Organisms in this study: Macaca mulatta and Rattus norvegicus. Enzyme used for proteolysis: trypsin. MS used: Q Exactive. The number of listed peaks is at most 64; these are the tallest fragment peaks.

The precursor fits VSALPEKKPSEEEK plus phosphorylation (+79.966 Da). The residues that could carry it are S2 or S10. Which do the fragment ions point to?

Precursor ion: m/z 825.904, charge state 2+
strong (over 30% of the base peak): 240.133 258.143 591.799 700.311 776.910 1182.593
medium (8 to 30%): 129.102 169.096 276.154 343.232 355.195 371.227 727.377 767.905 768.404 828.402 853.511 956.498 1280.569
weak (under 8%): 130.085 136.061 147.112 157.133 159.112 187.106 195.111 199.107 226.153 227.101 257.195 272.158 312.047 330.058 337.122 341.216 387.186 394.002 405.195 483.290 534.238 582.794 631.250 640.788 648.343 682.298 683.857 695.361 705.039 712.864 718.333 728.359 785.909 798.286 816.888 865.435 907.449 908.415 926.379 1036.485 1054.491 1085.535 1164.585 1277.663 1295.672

The peptide is VSALPEKKPS(+79.97)EEEK, with the modification on S10. There is a fit between b4 at 371.227, b8 at 853.511 and y10 at 1280.569 and S10, and none between b4 at 371.227, b8 at 853.511 and y10 at 1280.569 and S2.

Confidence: confident
Interpreted peaks: {"y1-H2O": 129.102, "y1-NH3": 130.085, "y1": 147.112, "a2": 159.112, "b2-H2O": 169.096, "b2": 187.106, "internal-PE-CO": 199.107, "internal-KP": 226.153, "internal-PE": 227.101, "b3-H2O": 240.133, "internal-KK": 257.195, "b3": 258.143, "internal-SAL": 272.158, "y2": 276.154, "a4": 343.232, "internal-PEK": 355.195, "b4": 371.227, "y3-H2O": 387.186, "y3": 405.195, "internal-PEKK": 483.290, "y4": 534.238, "y10-H3PO4++": 591.799, "y10++": 640.788, "y11-H3PO4++": 648.343, "y12-H3PO4++": 683.857, "y6-H3PO4": 700.311, "y13-H3PO4++": 727.377, "parent-H3PO4++": 776.910, "y6": 798.286, "parent-H2O++": 816.888, "y7-H3PO4": 828.402, "b8": 853.511, "y7": 926.379, "y8-H3PO4": 956.498, "y9-H3PO4": 1085.535, "y10-H3PO4": 1182.593, "b12-H3PO4": 1277.663, "y10": 1280.569, "y11-H3PO4": 1295.672}